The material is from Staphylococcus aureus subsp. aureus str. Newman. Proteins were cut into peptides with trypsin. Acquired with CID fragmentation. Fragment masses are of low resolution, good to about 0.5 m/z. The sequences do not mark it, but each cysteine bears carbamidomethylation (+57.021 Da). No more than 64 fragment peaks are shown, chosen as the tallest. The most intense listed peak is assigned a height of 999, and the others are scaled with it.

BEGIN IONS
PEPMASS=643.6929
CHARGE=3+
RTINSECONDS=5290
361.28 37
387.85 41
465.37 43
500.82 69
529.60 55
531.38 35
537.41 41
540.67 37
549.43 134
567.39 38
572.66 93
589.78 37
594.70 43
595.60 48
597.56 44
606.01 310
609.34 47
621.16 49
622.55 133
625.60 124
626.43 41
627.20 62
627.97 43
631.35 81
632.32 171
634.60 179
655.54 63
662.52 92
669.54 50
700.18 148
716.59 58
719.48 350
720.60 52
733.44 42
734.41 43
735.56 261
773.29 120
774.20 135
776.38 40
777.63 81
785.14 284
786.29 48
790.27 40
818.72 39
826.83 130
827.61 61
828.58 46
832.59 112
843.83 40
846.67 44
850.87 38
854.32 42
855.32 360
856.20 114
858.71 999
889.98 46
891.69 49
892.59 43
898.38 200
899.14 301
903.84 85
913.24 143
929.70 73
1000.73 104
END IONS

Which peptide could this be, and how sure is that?
NVM(+15.99)VALREPALGPTFGIK
P(correct): 99%
Also possible: none

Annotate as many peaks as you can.
858.71 -> y16++, 719.48 -> y7, 606.01 -> b11++ or y17+++, 899.14 -> y17-H2O++, 785.14 -> y15++, 735.56 -> y14++, 634.60 -> b12++ or y12-H2O++, 700.18 -> y13++, 549.43 -> b10++, 625.60 -> b12-H2O++, 832.59 -> y8, 1000.73 -> y10, 662.52 -> y6, 929.70 -> b8, 720.60 -> y7 isotope, 465.37 -> b8++, 361.28 -> b3, 531.38 -> b5

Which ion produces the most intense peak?
The peak at m/z 858.71 is the ion y16++, which here means the last 16 residues (MVALREPALGPTFGIK), charge 2+.

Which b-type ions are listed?
b3, b5, b8 and b10.

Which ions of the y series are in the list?
y6, y7, y8, y10, y13, y14, y15 and y16.

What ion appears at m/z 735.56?
What appears at m/z 735.56 is y14++, namely the last 14 residues (ALREPALGPTFGIK), charge 2+.